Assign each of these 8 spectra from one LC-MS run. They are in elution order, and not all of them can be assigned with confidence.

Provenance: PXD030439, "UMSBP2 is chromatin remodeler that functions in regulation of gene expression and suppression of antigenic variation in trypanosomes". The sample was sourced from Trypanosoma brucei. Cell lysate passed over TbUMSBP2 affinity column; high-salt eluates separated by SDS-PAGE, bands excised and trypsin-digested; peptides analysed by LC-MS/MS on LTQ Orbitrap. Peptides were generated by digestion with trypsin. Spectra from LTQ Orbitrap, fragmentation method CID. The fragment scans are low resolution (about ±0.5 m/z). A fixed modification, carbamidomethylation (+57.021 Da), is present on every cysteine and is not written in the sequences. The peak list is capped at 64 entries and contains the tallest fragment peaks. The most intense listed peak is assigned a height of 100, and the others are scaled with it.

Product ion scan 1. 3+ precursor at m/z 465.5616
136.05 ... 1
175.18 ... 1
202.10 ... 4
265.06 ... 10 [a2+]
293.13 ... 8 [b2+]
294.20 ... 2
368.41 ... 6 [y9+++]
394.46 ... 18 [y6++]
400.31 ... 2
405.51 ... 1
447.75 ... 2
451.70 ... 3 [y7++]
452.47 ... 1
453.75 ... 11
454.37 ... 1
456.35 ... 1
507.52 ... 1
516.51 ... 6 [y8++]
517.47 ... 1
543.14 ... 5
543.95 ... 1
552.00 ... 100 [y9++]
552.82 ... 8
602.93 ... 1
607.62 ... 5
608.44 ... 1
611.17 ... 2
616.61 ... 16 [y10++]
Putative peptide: YEAEDKAQRER
Match confidence: 99%
Source protein: Heat shock protein 70 (Tb11.01.3110, Q383E5)
Order not shown by the fragments: K6-R11

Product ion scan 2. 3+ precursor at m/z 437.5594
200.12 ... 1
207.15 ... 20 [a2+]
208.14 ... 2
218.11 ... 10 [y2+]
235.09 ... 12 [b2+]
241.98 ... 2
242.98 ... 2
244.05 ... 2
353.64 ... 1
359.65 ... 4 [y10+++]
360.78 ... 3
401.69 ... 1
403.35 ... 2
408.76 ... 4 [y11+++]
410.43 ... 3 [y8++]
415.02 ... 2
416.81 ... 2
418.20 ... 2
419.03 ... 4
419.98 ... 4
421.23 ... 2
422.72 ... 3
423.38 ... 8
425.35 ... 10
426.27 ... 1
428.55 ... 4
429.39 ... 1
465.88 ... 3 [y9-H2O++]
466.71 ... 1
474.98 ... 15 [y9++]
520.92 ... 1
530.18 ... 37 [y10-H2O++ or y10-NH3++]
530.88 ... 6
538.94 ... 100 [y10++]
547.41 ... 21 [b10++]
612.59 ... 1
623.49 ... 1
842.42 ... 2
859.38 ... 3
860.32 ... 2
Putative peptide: SFQESASIKDAK
Match confidence: 90%
Order not shown by the fragments: S5-D10, A11-K12

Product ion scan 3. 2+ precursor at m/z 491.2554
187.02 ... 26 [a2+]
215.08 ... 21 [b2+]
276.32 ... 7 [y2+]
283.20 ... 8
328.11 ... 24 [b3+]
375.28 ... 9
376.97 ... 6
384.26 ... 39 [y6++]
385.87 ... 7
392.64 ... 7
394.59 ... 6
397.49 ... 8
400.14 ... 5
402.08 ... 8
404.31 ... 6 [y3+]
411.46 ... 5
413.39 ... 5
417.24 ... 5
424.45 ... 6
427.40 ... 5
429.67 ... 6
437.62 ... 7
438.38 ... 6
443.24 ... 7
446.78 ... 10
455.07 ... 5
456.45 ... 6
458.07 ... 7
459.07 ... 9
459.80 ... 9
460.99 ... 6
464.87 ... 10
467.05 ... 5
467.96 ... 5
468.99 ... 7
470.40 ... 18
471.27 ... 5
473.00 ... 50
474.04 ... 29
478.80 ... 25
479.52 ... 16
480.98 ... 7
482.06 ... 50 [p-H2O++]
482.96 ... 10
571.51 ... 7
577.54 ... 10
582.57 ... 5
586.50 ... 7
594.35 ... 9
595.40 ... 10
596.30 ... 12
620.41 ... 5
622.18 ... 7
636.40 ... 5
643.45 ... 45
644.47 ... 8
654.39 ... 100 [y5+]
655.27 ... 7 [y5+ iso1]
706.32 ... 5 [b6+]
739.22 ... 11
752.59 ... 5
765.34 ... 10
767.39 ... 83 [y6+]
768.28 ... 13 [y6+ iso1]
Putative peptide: DVIYSQTR
Match confidence: 85%
Source protein: Cilia- and flagella-associated protein 52 (Tb11.02.5550, Q384Q0)
Order not shown by the fragments: D1-V2, Y4-S5, T7-R8

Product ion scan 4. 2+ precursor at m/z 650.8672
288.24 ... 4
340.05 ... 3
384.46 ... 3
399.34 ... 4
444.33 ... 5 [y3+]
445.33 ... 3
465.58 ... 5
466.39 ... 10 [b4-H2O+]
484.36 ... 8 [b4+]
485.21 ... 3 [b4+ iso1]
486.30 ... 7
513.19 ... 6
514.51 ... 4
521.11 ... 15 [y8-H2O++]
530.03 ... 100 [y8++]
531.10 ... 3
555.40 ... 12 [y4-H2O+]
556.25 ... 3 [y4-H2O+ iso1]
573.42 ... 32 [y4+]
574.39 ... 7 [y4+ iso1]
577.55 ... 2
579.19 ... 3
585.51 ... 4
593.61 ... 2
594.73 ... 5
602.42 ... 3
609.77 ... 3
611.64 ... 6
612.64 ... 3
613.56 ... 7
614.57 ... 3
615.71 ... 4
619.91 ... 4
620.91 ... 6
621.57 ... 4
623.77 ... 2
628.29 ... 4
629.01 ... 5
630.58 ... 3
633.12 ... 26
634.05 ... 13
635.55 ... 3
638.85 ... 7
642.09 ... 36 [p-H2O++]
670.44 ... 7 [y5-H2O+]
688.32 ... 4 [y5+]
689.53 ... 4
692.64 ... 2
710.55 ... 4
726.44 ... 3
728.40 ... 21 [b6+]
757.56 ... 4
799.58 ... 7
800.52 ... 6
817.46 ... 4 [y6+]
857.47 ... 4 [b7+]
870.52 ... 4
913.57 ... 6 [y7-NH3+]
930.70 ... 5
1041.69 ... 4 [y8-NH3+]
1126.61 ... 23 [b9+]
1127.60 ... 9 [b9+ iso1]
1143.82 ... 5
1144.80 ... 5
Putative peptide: LEKIEDELRR
Match confidence: 99%
Source protein: 69 kDa paraflagellar rod protein (PFRA, P22225)
Order not shown by the fragments: L1-E2, K3-I4, L8-R9

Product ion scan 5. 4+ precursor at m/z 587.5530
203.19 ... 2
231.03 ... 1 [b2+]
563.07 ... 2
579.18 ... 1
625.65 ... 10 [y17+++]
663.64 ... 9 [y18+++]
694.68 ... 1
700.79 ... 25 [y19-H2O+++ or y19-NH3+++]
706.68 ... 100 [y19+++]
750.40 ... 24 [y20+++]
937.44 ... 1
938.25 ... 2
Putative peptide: VMENPNVTKDELSASTDKLQK
Match confidence: 60%

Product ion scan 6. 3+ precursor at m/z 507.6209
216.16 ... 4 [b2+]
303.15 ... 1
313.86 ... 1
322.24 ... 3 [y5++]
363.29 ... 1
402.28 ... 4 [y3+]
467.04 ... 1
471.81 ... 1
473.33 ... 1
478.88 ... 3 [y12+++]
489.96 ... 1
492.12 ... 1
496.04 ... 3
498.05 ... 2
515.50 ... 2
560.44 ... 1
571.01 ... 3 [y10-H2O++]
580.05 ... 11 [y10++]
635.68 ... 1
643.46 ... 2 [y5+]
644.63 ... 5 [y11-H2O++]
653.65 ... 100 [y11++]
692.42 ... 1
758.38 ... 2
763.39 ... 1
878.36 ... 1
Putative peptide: SKFESLADKLVQR
Match confidence: 99%
Source protein: Heat shock 70 kDa protein, mitochondrial, putative (Tb06.4F7.750, Q585X3)
Order not shown by the fragments: E4-D8, K9-L10, V11-R13

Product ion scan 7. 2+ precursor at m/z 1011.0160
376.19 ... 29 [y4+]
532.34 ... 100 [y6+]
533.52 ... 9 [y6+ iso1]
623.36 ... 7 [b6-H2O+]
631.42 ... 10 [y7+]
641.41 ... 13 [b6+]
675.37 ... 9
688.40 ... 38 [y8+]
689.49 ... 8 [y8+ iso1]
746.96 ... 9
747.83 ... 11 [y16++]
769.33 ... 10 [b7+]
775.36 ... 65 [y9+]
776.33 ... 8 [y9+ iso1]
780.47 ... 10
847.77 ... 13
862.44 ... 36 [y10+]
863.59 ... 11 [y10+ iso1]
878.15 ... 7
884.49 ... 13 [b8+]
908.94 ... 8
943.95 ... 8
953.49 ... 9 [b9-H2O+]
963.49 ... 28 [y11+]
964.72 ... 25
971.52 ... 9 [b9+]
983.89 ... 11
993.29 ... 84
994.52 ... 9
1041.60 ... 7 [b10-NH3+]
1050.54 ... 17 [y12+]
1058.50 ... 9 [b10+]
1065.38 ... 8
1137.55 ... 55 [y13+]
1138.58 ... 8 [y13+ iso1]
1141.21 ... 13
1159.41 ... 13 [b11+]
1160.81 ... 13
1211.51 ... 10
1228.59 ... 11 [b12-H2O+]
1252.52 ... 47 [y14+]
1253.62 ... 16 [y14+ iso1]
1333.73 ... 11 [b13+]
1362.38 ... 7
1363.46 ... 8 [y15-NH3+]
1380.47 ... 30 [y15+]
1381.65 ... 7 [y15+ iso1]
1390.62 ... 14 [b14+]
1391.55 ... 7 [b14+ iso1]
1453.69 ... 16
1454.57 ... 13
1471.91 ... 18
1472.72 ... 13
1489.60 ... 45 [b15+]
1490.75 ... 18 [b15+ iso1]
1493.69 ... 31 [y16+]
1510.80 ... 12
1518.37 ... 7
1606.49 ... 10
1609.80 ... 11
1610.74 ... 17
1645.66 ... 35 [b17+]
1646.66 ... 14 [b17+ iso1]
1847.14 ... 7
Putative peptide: LVDSLLQDSSTSSGVGVGGSR
Match confidence: 99%
Source protein: Sec1 family transport protein, putative (Tb09.160.0680, Q38FX1)
Order not shown by the fragments: L1-L5, G16-V17, G18-R21

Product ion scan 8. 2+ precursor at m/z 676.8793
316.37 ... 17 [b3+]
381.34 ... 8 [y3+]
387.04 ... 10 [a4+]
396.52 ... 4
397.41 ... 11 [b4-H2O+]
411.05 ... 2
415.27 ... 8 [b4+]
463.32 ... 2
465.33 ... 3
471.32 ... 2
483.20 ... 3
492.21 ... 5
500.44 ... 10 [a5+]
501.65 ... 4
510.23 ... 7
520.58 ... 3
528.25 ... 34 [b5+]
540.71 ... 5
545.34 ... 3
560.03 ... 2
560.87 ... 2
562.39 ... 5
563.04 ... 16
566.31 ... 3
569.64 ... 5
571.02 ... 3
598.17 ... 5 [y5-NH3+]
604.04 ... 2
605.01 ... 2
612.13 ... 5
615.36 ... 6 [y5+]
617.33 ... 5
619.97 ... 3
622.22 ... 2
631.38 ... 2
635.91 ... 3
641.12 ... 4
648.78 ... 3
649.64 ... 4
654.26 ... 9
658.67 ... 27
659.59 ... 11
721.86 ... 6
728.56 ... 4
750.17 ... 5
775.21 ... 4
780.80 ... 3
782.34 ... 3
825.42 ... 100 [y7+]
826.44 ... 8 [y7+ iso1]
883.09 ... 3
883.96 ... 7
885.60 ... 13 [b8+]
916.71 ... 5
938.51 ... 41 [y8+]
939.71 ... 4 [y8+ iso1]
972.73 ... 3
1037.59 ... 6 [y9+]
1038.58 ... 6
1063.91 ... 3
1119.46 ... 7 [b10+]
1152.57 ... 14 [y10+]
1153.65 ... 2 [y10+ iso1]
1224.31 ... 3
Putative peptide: SLDVLPLFSFSK
Match confidence: 99%
Source protein: Cytosolic leucyl aminopeptidase, putative (Tb08.28F14.550, Q57W67)
Order not shown by the fragments: S1-L2, P6-L7, S11-K12